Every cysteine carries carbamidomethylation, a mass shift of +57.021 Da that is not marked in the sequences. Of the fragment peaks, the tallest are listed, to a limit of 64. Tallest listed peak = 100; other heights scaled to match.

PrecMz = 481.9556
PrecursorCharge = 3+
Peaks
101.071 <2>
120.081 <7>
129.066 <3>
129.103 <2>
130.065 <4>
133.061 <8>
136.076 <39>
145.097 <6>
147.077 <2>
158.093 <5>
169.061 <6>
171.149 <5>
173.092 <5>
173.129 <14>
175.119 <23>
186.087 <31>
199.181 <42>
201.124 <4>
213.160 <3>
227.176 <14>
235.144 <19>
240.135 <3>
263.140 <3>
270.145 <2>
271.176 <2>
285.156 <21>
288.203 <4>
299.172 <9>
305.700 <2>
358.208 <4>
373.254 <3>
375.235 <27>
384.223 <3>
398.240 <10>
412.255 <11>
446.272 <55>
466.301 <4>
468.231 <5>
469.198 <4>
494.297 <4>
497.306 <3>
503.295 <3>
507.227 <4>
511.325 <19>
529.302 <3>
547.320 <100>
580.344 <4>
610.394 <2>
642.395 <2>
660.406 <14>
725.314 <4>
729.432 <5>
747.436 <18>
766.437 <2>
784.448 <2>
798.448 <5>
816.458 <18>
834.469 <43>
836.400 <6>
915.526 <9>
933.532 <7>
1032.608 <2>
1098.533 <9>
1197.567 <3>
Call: LIGQVVSSLTASLR, firm, 99%
Chemical formula: C63H114N18O20
Theoretical neutral mass: 1442.8457 Da
Precursor mass error: -0.5 ppm
Backbone bonds with an ion: 11 of 13
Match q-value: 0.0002
Protein match: Tubulin alpha chain (TB927.1.2340, Q4GYY5)
Taxon: Trypanosoma brucei
Stretches of unproven order: G3-Q4
Identified fragments: 547.320 = y(5), 446.272 = y(4), 834.469 = y(8), 199.181 = a(2), 186.087 = internal GQ, 375.235 = y(3), 175.119 = y(1), 285.156 = internal GQV, 511.325 = b(5), 747.436 = y(7), 816.458 = y(8)-H2O, 227.176 = b(2), 660.406 = y(6), 173.129 = internal SL-CO, 412.255 = b(4), 398.240 = internal IGQV, 915.526 = y(9)-H2O, 299.172 = internal IGQ, 933.532 = y(9), 145.097 = internal TA-CO, 729.432 = y(7)-H2O, 158.093 = y(1)-NH3, 173.092 = internal TA, 494.297 = b(5)-NH3, 201.124 = internal SL, 288.203 = y(2), 358.208 = y(3)-NH3, 384.223 = internal GQVV, 101.071 = imm(Q), 610.394 = b(6), 271.176 = y(2)-NH3, 1032.608 = y(10), 642.395 = y(6)-H2O

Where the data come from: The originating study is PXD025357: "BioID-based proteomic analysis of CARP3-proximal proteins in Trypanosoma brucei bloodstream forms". The origin of the sample is Trypanosoma brucei. Sample details: material: cells; time: bloodstream form. Protease: trypsin. MS used: Q Exactive. Where isotope peaks gave a fragment's charge, it was converted to its singly charged m/z.